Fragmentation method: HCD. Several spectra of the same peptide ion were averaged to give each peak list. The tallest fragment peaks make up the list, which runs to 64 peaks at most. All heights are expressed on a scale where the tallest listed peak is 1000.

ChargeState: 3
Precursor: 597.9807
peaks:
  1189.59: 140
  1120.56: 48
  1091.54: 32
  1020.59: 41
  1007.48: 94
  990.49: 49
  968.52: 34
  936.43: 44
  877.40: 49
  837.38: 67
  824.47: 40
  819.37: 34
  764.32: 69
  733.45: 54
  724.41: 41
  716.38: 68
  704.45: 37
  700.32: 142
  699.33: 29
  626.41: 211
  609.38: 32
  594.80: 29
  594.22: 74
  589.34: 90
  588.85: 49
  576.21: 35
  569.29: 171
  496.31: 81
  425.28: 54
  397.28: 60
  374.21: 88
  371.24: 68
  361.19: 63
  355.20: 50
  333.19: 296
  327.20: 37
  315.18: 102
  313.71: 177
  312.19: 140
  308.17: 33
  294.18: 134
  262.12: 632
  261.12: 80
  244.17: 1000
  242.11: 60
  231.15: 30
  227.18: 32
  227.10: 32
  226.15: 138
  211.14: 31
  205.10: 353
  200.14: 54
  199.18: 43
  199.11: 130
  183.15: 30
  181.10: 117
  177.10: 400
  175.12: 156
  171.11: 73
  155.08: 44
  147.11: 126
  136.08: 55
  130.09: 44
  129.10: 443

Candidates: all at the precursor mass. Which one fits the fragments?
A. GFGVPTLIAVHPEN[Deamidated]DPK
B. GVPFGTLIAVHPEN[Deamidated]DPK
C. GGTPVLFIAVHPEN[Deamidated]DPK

GFGVPTLIAVHPEN[Deamidated]DPK, listed as A. Series b and y, matched ions: 10 for A, 7 for B and 7 for C.

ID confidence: 0.99
Matched peaks: y2 at 244.17; b3 at 262.12; y1-H2O at 129.10; a2 at 177.10; b2 at 205.10; a4 at 333.19; y6 at 700.32; internal-PTL at 312.19; y2-H2O at 226.15; internal-PTL-H2O at 294.18; internal-PT at 199.11; y1 at 147.11; internal-PT-H2O at 181.10; y9 at 1007.48; internal-PTLIA at 496.31; internal-AV at 171.11; y13++ at 716.38; y7 at 837.38; b4 at 361.19; internal-LIAV at 397.28; internal-PTLI at 425.28; internal-GVPT at 355.20; y10 at 1120.56; y1-NH3 at 130.09; internal-LI-CO at 199.18; y7-H2O at 819.37; internal-AVH at 308.17; internal-LI at 227.18; internal-PE at 227.10